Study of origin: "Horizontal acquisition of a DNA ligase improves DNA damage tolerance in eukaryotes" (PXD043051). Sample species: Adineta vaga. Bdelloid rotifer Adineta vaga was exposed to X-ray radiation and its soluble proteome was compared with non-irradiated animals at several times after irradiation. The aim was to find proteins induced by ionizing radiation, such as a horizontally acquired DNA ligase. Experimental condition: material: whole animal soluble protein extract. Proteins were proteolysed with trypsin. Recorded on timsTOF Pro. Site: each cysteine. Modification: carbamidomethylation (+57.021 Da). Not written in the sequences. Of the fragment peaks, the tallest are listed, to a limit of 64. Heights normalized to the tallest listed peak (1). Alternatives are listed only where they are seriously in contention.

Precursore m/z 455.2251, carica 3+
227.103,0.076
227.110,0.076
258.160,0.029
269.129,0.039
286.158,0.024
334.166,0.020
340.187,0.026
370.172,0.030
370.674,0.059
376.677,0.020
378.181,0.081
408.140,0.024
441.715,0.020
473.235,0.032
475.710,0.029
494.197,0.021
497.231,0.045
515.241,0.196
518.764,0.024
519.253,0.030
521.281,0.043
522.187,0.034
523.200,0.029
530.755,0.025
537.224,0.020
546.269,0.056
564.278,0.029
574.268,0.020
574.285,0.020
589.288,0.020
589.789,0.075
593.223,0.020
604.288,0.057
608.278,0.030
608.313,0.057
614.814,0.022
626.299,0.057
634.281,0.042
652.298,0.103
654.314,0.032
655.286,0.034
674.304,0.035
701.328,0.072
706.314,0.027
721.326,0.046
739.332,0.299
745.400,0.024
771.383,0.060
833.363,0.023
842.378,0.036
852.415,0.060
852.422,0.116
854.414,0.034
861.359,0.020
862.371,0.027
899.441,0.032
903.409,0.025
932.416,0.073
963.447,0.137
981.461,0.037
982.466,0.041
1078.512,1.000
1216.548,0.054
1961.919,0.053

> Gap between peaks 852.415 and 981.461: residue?
Gap of 129.046 observed, consistent with residue mass 129.043 for glutamate (E).

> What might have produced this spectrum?
WVPEISHHCAK
Probability correct: 99%

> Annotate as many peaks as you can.
ion	m/z
int. PE	227.103
a2	258.160
b2	286.158
int. PEI	340.187
y6++	370.172
y3	378.181
y4-H2O	497.231
y4	515.241
int. SHHC	522.187
y9-H2O++	530.755
int. PEISH	564.278
y10++	589.288
y5	652.298
y6-H2O	721.326
y6	739.332
y7	852.415
y8-H2O	963.447
y8	981.461
y8 isotope	982.466
y9	1078.512